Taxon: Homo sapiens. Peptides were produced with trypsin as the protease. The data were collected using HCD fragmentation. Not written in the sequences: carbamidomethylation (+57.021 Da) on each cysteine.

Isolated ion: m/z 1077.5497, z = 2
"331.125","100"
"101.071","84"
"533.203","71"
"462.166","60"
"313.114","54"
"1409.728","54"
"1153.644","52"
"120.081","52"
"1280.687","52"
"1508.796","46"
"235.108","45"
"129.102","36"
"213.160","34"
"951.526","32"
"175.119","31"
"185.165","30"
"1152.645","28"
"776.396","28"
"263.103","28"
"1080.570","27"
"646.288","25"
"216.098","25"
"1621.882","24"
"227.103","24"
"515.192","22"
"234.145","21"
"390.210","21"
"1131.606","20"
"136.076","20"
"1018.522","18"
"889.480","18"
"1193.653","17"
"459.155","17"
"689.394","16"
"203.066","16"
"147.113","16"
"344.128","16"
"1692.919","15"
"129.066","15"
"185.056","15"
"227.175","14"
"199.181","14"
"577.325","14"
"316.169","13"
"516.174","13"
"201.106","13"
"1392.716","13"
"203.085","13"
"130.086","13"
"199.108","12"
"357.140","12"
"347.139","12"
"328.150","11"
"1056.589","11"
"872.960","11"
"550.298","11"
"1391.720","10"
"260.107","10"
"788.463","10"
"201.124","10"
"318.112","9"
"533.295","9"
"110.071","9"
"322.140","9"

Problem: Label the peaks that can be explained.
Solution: y1+ +K (147.113), y2+ +S (234.145), y5+ +GEI (533.295), y6+ +R (689.394), y7+ +V (788.463), y8+ +Y (951.526), y9+ +E (1080.570), y10+ +L (1193.653), y11+ +S (1280.687), y12+ +E (1409.728), y13+ +V (1508.796), y14+ +L (1621.882), y15+ +A (1692.919), b2+ +DS (203.066), b3+ +Q (331.125), b4+ +M (462.166), b5+ +A (533.203), b6+ +L (646.288), y1-H2O+ (129.102), y1-NH3+ (130.086), y12-H2O+ (1391.720), b2-H2O+ (185.056), b3-H2O+ (313.114), b5-H2O+ (515.192), b5-NH3+ (516.174), int LV-CO (185.165), int SL (201.124), int MA (203.085), int LV (213.160), int SQ (216.098), int QM (260.107), int MAL (316.169), int SQM (347.139), Imm-Q (101.071), Imm-Y (136.076), y12-H2O+ isotope (1392.716)

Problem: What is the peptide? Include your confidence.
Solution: DSQMALVESLEYVRGEISK (very strong, 99%)